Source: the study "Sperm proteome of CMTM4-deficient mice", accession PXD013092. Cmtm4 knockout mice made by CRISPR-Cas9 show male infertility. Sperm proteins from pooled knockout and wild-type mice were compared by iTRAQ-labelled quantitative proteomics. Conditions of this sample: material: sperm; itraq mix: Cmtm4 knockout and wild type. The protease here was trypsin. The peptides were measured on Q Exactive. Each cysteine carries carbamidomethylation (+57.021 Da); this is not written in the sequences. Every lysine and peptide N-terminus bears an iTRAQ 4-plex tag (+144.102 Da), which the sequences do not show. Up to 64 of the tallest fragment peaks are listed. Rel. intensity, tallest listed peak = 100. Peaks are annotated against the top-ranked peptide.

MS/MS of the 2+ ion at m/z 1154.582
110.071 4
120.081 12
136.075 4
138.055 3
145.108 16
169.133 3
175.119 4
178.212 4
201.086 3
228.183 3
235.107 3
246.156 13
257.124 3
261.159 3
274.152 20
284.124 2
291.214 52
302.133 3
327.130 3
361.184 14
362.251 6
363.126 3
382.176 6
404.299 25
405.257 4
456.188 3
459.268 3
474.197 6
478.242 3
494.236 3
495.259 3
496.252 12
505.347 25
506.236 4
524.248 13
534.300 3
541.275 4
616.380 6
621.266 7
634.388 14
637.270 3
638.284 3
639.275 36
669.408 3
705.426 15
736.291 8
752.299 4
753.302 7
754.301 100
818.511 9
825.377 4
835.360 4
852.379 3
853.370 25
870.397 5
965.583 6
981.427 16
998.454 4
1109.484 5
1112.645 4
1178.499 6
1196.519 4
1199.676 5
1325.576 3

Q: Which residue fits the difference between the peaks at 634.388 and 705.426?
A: A difference of 71.038 is observed; it matches alanine (A), residue mass 71.037.

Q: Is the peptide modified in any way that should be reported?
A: No, none to report.

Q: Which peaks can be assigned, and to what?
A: 291.214 y(1)+ +K; 404.299 y(2)+ +L; 505.347 y(3)+ +T; 634.388 y(4)+ +E; 705.426 y(5)+ +A; 818.511 y(6)+ +L; 965.583 y(7)+ +F; 1112.645 y(8)+ +F; 1199.676 y(9)+ +S; 274.152 b(1)+ +E; 361.184 b(2)+ +S; 524.248 b(3)+ +Y; 639.275 b(4)+ +D; 754.301 b(5)+ +D; 853.370 b(6)+ +V; 981.427 b(7)+ +Q; 1109.484 b(8)+ +Q; 1196.519 b(9)+ +S; 616.380 y(4)-H2O+; 506.236 b(3)-H2O+; 621.266 b(4)-H2O+; 736.291 b(5)-H2O+; 835.360 b(6)-H2O+; 1178.499 b(9)-H2O+; 1325.576 b(10)-H2O+; 246.156 a(1)+; 496.252 a(3)+; 825.377 a(6)+; 201.086 internal AE; 235.107 internal SF; 257.124 internal QQ; 261.159 internal FL; 284.124 internal AET-H2O; 302.133 internal AET; 382.176 internal SFF; 495.259 internal SFFL; 120.081 immonium F; 136.075 immonium Y; 145.108 intact tag

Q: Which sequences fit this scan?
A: ESYDDVQQSFFLAETLK (confident, 99%)

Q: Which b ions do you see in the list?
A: b1, b2, b3, b4, b5, b6, b7, b8 and b9.

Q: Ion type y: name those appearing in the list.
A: y1, y2, y3, y4, y5, y6, y7, y8 and y9.

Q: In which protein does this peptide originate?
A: Mannosyl-oligosaccharide 1,2-alpha-mannosidase IA (Man1a1, P45700), residues 598 to 614; it is shared, with other genes numbering 1.

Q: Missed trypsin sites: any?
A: Missed sites: 0.